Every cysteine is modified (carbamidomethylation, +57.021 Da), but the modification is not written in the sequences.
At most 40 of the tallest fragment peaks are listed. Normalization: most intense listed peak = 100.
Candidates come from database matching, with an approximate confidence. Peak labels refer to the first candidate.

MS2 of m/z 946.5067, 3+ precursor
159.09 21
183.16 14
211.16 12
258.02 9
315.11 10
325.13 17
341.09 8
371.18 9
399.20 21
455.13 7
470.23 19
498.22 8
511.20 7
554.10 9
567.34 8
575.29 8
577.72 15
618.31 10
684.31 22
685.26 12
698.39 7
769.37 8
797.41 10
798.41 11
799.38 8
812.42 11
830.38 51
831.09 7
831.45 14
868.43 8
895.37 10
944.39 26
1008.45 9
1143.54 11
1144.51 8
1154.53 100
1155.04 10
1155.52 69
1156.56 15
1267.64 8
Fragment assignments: 618.31 -> y5, 830.38 -> y7, 944.39 -> y8, 1154.53 -> y10, 577.72 -> y10++, 1267.64 -> y11, 698.39 -> y12++, 399.20 -> b3, 498.22 -> b4, 684.31 -> b6, 797.41 -> b7, 868.43 -> b8, 1143.54 -> b10, 812.42 -> y7-H2O, 470.23 -> a4, 769.37 -> a7, 371.18 -> a3 or y3-H2O, 159.09 -> Imm-W, 685.26 -> b6 isotope, 1144.51 -> b10 isotope
Shortlist: {"VIWVADLAQFLGEQIPINPDQTEIK": "very strong"}
Explained intensity: 59% | Cleavages seen: 12 of 24 | Source protein: CheW protein (Tery_3247, Q10ZG3) | Neutral mass: 2836.498 Da | Residues the ladder does not order: V1-W3, A5-D6, Q9-F10, L11-E13, P16-I17, P19-D20, Q21-K25

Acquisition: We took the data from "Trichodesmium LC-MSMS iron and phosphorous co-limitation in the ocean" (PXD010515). This sample is of Trichodesmium erythraeum IMS101 origin. Sample conditions: strain: IMS101. The sample was digested using trypsin. Run on Orbitrap Fusion. Expect fragment mass errors of up to 0.5 m/z.